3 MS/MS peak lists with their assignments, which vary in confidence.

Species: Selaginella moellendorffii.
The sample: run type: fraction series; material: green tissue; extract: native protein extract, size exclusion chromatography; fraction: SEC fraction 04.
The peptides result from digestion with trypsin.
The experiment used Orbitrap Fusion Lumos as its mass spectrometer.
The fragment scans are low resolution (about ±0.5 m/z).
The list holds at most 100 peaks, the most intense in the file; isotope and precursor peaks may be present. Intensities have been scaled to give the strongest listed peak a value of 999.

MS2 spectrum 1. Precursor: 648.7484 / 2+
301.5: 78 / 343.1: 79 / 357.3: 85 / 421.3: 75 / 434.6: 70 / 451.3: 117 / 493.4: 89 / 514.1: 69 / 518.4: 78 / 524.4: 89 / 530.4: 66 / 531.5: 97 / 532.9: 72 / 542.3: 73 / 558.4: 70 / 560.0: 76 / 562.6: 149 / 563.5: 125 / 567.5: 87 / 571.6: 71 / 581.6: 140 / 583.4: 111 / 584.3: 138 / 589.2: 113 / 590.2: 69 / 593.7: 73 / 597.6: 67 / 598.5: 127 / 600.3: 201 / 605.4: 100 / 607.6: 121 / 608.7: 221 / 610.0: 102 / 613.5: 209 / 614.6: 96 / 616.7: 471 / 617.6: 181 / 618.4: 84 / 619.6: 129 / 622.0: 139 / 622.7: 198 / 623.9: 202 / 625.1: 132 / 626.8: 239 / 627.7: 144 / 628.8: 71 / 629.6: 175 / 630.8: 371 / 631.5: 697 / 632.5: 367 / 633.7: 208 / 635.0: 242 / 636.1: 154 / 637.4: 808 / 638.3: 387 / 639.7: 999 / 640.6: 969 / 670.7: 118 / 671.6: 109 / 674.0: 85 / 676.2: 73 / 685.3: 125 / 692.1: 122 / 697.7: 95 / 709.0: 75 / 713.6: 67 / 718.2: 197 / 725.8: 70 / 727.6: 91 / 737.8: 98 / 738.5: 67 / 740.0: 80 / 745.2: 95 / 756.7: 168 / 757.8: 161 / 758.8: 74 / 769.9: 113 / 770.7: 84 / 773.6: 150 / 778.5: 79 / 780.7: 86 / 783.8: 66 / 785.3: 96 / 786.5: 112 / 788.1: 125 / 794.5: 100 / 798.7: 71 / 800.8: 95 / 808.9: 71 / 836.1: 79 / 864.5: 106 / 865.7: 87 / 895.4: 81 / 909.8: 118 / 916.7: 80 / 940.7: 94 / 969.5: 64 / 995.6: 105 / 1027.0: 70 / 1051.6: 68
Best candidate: unidentified
Neutral mass: 1295.482 Da

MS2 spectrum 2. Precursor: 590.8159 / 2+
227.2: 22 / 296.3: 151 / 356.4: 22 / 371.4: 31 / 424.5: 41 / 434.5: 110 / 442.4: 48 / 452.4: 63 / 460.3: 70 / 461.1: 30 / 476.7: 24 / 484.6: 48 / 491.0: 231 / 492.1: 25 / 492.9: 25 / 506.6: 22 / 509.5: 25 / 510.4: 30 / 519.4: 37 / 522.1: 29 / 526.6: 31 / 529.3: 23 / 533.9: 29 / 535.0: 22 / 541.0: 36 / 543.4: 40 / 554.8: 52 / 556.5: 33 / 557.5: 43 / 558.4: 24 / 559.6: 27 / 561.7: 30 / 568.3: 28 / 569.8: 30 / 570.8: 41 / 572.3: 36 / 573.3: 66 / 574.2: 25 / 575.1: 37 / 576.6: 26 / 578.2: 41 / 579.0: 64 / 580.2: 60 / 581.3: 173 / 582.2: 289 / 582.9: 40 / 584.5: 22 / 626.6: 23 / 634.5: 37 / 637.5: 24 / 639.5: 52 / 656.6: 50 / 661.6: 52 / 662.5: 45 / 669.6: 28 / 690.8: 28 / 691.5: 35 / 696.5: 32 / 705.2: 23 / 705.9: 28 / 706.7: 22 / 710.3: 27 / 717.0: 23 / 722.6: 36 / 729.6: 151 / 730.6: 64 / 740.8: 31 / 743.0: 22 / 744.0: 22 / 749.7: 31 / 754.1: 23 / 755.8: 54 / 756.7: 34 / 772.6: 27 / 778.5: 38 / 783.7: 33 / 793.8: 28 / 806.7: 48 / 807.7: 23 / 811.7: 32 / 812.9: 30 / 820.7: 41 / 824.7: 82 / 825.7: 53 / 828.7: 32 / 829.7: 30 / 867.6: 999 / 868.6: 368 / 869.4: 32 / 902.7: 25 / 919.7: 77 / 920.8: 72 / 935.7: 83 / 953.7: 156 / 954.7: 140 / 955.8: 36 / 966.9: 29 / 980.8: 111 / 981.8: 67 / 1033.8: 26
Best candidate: unknown
Neutral mass: 1179.617 Da

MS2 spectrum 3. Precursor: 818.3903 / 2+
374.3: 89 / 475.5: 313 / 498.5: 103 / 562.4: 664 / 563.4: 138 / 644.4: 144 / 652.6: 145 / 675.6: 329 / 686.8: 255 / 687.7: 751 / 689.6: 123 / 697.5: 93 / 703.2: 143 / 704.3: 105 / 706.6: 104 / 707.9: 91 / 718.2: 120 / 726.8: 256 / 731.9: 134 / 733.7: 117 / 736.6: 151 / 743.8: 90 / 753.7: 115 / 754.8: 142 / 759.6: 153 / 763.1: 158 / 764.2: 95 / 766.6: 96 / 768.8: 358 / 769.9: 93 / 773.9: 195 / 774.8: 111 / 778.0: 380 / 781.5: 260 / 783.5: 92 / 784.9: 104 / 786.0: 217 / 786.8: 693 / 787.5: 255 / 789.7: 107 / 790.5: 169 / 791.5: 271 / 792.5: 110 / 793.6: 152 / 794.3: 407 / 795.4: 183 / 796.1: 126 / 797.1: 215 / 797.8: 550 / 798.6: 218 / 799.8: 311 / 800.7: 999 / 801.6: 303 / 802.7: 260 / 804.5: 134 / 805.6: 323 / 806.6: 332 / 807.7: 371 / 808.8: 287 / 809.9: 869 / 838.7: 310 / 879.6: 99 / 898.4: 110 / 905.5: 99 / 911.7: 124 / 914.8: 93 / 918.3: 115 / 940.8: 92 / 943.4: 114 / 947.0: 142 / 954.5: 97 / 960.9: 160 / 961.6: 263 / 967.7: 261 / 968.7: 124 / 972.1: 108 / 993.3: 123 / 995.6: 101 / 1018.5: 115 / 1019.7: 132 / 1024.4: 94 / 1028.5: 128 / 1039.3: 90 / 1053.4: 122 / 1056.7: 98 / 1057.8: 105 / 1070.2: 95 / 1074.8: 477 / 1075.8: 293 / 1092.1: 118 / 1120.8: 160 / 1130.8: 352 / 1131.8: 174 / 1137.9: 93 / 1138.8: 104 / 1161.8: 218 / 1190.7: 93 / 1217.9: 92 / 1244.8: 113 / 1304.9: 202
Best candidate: unassigned
Neutral mass: 1634.766 Da